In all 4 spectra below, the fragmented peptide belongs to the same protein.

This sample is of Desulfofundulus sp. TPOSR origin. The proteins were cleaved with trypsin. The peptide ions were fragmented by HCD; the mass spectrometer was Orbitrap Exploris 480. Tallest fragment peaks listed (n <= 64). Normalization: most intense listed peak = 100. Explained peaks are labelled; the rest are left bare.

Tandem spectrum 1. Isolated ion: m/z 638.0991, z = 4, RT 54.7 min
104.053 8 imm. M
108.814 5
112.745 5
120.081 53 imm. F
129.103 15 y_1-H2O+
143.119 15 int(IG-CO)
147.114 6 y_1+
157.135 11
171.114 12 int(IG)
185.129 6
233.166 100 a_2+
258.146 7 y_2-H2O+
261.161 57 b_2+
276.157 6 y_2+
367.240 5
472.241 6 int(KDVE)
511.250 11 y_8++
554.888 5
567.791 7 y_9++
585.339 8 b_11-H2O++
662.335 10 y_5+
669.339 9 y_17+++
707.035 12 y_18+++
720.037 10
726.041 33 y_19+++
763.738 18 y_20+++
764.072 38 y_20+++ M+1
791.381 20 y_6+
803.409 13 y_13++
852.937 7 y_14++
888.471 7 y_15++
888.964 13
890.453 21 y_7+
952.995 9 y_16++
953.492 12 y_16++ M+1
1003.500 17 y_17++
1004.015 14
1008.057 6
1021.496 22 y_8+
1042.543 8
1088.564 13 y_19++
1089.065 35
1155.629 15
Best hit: LFIGLTEAVKDVEIMVEKEEEK, probability 90%

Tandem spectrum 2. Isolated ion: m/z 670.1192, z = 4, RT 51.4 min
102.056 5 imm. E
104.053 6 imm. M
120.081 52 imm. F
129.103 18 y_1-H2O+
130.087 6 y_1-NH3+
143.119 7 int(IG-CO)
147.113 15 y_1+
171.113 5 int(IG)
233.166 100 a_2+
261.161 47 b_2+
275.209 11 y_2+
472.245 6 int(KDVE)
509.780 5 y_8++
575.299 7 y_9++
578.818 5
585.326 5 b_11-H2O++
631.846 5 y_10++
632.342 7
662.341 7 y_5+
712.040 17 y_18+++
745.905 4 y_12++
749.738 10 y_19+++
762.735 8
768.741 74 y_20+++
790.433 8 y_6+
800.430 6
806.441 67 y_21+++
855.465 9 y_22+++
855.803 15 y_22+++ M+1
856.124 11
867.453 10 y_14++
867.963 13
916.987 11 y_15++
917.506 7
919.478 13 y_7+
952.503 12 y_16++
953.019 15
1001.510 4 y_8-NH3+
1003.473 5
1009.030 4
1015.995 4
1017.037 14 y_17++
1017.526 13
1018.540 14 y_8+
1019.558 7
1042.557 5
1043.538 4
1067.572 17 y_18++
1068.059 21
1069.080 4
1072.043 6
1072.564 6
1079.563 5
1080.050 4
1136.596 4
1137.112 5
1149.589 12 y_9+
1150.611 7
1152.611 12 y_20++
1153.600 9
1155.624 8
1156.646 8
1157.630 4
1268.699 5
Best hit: LFIGLTEAVKDVEIMVEKEEEKK, probability 99%

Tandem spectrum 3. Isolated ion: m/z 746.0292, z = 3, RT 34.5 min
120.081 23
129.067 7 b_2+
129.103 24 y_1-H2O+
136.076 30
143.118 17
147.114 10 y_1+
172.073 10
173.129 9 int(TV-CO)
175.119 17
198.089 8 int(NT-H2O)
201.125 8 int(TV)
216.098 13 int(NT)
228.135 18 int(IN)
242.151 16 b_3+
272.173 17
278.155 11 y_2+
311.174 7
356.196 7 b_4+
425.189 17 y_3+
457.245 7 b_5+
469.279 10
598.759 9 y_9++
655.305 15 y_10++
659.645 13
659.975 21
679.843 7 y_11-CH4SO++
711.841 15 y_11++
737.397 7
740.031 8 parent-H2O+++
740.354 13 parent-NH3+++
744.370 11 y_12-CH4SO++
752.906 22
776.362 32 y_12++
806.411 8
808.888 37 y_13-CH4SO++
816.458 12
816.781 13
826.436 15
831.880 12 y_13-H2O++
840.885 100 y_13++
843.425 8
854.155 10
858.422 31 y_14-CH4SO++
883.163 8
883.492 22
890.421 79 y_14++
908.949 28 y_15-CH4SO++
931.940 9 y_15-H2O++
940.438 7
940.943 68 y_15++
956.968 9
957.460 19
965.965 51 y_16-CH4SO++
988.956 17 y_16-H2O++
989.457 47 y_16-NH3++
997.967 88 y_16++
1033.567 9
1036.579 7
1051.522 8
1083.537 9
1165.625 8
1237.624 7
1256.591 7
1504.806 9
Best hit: AGINTVEELIQRNEEDM(ox)MK, probability 90%; or AGINTVEELIQRNEEDMM(ox)K, probability 5%
The site of the modification is ambiguous.

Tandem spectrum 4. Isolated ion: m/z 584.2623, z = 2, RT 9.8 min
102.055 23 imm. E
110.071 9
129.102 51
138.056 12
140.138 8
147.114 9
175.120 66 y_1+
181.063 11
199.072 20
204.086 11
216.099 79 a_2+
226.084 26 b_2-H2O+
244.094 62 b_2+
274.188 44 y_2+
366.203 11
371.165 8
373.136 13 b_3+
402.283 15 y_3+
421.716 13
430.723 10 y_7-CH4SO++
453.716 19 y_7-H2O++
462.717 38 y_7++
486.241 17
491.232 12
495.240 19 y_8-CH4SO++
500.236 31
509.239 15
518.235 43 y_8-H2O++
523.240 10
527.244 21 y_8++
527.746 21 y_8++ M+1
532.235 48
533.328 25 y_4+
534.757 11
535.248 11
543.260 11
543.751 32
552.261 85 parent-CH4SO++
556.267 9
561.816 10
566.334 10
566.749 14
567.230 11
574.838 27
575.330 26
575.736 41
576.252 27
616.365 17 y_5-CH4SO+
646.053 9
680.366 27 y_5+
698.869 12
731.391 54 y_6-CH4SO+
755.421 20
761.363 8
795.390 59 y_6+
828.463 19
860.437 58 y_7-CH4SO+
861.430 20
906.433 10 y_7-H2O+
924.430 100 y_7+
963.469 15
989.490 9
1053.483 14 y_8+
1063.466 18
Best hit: NEEDM(ox)MKVR, probability 95%

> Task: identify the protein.
DNA-directed RNA polymerase subunit alpha (rpoA, A0A1M6GAI9, Desulfofundulus thermosubterraneus).

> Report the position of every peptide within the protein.
LFIGLTEAVKDVEIMVEKEEEK (223-244), LFIGLTEAVKDVEIMVEKEEEKK (223-245), AGINTVEELIQRNEEDMMK (269-287), NEEDMMKVR (281-289).

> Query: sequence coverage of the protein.
Of the 315 residues in the protein, the peptides cover 44, or 14%.